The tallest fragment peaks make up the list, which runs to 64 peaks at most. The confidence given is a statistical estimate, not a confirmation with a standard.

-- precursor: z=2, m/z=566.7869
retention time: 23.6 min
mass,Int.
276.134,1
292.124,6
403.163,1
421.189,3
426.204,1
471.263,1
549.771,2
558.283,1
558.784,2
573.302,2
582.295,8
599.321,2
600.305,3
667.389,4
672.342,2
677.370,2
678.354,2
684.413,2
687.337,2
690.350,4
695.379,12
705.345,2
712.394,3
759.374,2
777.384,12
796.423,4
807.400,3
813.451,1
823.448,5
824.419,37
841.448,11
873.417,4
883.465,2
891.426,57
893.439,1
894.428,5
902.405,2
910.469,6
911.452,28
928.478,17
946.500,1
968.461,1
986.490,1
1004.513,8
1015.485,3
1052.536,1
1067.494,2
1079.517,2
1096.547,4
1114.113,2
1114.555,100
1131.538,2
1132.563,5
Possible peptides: {"QLNSRIESW": "99%"}
Elemental formula: C49H77N15O16 | Error: -7.1 ppm | Share of listed intensity explained: 56% | Bond coverage: 7 of 8 | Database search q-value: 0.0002 | Protein's organism: Homo sapiens | Measured neutral mass: 1131.559 Da | Order not shown by the fragments: I6-E7
Ions assigned: 292.124 y2 | 403.163 y3-18 | 471.263 internal LNSR | 582.295 b5-17 | 599.321 b5 | 672.342 y5-18 | 690.350 y5 | 695.379 b6-17 | 759.374 y6-18 | 777.384 y6 | 813.451 a7 | 824.419 b7-17 | 841.448 b7 | 873.417 y7-18 | 891.426 y7 | 910.469 b8-18 | 911.452 b8-17 | 928.478 b8 | 986.490 y8-18 | 1004.513 y8 | 1132.563 precursor

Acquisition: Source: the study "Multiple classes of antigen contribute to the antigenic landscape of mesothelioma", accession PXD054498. The sample material stems from Homo sapiens. Recorded for this sample: material: pleural effusion cells; clinical group: epithelioid malignant pleural mesothelioma; extract: HLA class I peptides (W6/32 immunoprecipitation). No protease digestion was performed before the peptides were measured. Acquisition was done on Bruker Daltonics timsTOF series.